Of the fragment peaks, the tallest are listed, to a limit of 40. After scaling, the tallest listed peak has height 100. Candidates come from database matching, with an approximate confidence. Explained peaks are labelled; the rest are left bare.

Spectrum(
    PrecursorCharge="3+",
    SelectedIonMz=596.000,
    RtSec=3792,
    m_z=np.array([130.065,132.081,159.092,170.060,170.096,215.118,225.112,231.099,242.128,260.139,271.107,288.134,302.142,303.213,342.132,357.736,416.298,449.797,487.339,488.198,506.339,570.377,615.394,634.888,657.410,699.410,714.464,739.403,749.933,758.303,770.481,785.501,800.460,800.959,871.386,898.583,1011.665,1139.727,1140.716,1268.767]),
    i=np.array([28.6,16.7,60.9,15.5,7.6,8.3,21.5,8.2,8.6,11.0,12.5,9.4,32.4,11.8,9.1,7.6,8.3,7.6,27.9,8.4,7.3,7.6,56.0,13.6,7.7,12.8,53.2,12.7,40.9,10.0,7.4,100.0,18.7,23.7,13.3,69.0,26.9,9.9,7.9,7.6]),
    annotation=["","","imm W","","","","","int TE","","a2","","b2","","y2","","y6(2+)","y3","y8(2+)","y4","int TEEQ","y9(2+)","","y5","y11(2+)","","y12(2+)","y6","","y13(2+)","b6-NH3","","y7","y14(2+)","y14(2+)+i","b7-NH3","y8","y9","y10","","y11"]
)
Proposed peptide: WTTEEQLLAVQAIRK
Confidence: 0.99
Close rivals: none found
Theoretical neutral mass: 1784.9785 Da
Bonds covered: 13 of 14
Protein's organism: Homo sapiens
Observed mass: 1784.978 Da
Stretches of unproven order: R14-K15

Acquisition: The origin of the sample is Homo sapiens. The sample: strain: U2OS; treatment: hydroxyurea; time: 2 h; extract: His10-SUMO-2 conjugate purification (denaturing). Proteins were proteolysed with trypsin. Fragmented using HCD.